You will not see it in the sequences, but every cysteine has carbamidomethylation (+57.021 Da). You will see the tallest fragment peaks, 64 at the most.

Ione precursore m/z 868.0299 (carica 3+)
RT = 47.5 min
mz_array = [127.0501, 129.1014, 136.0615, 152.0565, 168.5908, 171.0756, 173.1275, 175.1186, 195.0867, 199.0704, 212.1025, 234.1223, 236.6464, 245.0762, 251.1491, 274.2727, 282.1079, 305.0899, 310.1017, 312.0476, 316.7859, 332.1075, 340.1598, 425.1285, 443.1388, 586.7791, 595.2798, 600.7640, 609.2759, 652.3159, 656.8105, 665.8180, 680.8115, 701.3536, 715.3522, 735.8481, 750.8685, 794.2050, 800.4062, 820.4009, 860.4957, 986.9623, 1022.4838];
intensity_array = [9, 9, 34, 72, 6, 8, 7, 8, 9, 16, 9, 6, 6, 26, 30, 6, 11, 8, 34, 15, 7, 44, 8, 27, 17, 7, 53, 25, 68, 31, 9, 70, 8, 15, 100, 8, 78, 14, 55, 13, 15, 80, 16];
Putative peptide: CGSGPVHISGQHLVAVEEDAES(ph)ED
Certainty: 0.90
PTMs: phosphorylation on S22; Elemental formula: C103H161N30O45PS; Monoisotopic mass: 2601.0690 Da; Bond coverage: 8 of 23; Source protein: Nucleophosmin (NPM1, P06748); Observed mass: 2601.068 Da; Peptide ends: one end was not made by the enzyme
Fragment ions:
ion	m/z
y2-H2O	245.0762
internal HI	251.1491
b3	305.0899
y3-H3PO4	332.1075
b12-NH3^2	600.7640
b12^2	609.2759
b13-H2O^2	656.8105
b13^2	665.8180
b14^2	715.3522
b15^2	750.8685
b16^2	800.4062
b19^2	986.9623
b20^2	1022.4838

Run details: Source species: Homo sapiens. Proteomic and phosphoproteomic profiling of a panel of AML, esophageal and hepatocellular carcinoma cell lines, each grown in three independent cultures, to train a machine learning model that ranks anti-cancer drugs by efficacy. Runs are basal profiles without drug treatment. Conditions of this sample: material: cancer cell line. Digestion: trypsin. The measurements were made on Q Exactive Plus.